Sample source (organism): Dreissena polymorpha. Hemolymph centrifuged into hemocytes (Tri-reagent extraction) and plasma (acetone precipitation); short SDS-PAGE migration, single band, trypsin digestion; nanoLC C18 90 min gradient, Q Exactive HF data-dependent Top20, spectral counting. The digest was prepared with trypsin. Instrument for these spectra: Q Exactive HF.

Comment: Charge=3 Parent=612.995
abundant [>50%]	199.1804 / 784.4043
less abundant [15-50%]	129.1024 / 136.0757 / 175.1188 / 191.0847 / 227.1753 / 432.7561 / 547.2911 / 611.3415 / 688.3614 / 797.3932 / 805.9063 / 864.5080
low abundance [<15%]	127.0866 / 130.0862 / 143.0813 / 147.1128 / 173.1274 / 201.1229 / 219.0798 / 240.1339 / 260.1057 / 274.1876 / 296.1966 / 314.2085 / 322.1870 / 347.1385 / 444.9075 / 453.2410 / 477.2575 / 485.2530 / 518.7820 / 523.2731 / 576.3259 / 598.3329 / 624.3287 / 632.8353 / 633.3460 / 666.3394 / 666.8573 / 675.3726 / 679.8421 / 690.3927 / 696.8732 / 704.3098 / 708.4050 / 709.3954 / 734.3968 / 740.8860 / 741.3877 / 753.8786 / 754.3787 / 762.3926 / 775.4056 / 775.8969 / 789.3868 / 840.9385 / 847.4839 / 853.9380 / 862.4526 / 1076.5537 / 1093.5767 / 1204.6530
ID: LISMQK[Carbamyl]GGDLGTVYRR
How sure: 0.70
Lower-ranked matches: something else (prob. 0.30)
Observed mass: 1835.963 Da
Assigned peaks: 136.08 immonium Y; 173.13 int. IS-CO; 175.12 y_1; 191.08 int. SM-CO; 199.18 a_2; 201.12 int. IS; 219.08 int. SM; 227.18 b_2; 260.11 int. MQ; 296.20 b_3-H2O; 314.21 b_3; 347.14 int. SMQ; 432.76 y_7++; 477.26 y_3-NH3; 518.78 y_9++; 547.29 y_10++; 576.33 y_4-NH3; 624.33 y_11-NH3++; 632.84 y_11++; 688.36 y_12-NH3++; 696.87 y_12++; 734.40 y_6-NH3; 753.88 b_14++; 754.38 b_14++ 13C; 762.39 y_13++; 784.40 b_7-NH3; 797.39 y_14-NH3++; 805.91 y_14++; 847.48 y_7-NH3; 853.94 y_15-NH3++; 862.45 y_15++; 864.51 y_7; 1076.55 y_10-NH3; 1093.58 y_10